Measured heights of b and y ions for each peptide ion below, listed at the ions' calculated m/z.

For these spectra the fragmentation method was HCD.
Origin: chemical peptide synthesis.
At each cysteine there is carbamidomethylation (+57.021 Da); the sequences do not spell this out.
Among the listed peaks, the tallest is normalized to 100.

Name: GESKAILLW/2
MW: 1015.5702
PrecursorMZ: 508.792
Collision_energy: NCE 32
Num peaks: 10
187.071 7 b2
205.097 100 y1
274.103 2 b3
318.181 30 y2
402.198 5 b4
473.235 14 b5
586.320 45 b6
699.404 72 b7
812.488 32 b8
830.513 6 y7

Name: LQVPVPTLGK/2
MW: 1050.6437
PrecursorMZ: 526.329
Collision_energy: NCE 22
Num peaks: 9
242.150 81 b2
341.218 51 b3
356.224 2 y7²⁺
405.758 4 y8²⁺
469.787 3 y9²⁺
515.319 5 y5
537.340 2 b5
711.440 100 y7
810.508 44 y8

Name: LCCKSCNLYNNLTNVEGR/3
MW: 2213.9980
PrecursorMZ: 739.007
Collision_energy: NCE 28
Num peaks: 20
175.119 8 y1
232.140 15 y2
274.122 15 b2
361.183 15 y3
460.251 8 y4
462.180 8 b7²⁺
518.722 15 b8²⁺
574.294 23 y5
600.254 8 b9²⁺
657.275 8 b10²⁺
675.342 100 y6
714.297 23 b11²⁺
770.839 15 b12²⁺
788.426 23 y7
902.469 38 y8
923.353 15 b7
971.449 15 y16²⁺
1016.512 46 y9
1036.437 15 b8
1179.575 15 y10

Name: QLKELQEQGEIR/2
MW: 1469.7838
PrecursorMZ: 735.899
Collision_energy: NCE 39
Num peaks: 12
175.119 71 y1
242.150 21 b2
288.203 71 y2
417.246 3 y3
474.267 19 y4
602.326 43 y5
615.328 5 y10²⁺
731.368 41 y6
859.427 64 y7
972.511 100 y8
1101.553 88 y9
1229.648 65 y10